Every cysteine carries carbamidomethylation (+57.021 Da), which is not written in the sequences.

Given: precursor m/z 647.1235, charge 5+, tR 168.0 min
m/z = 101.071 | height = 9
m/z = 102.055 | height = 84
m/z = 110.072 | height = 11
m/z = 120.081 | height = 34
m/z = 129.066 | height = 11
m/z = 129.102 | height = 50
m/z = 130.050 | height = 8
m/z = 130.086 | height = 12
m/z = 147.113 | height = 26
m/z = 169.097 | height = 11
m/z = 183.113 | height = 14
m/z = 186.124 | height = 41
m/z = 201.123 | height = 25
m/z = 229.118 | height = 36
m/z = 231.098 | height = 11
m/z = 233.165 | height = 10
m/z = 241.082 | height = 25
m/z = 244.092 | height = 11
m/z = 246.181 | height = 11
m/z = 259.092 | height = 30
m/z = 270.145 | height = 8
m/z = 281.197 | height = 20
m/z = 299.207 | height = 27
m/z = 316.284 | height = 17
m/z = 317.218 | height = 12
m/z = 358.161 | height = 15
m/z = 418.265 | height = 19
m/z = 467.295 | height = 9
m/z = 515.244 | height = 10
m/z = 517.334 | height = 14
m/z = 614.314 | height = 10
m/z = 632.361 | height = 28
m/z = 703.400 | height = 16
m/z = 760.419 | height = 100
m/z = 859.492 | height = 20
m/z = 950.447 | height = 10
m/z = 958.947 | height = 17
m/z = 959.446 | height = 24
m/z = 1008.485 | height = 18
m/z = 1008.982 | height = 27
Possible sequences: {"GKIPATEEGDIFGHEFMGVVEEVGADVTAVK": "90%"}
Modifications: none; Formula: C143H223N35O48S; Theoretical neutral mass: 3230.5805 Da; Share of listed intensity explained: 91%; Precursor neutral mass: 3230.581 Da; Residues the ladder does not order: G1-K2, P4-A5, T6-G18, V20-E22
Labelled peaks: 760.42 y8 | 102.06 Imm-E | 129.10 y1-H2O | 186.12 b2 | 229.12 DI internal | 120.08 Imm-F | 259.09 EE internal | 632.36 y6 | 299.21 b3 | 1008.98 b19^2+ isotope | 147.11 y1 | 241.08 EE-H2O internal | 201.12 y4-NH3^2+ | 959.45 b18^2+ isotope | 281.20 b3-H2O | 859.49 y9 | 418.27 y4 | 1008.49 b19^2+ | 958.95 b18^2+ | 703.40 y7 | 358.16 VEE internal | 517.33 y5 | 317.22 y3 | 130.09 y1-NH3 | 231.10 TE internal | 244.09 GAD internal | 129.07 GA internal | 110.07 Imm-H | 169.10 b2-NH3 | 246.18 y2 | 467.30 b5 | 101.07 GA-CO internal | 270.15 PAT internal

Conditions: Peptides were generated by digestion with trypsin. Measured on Q Exactive (HCD).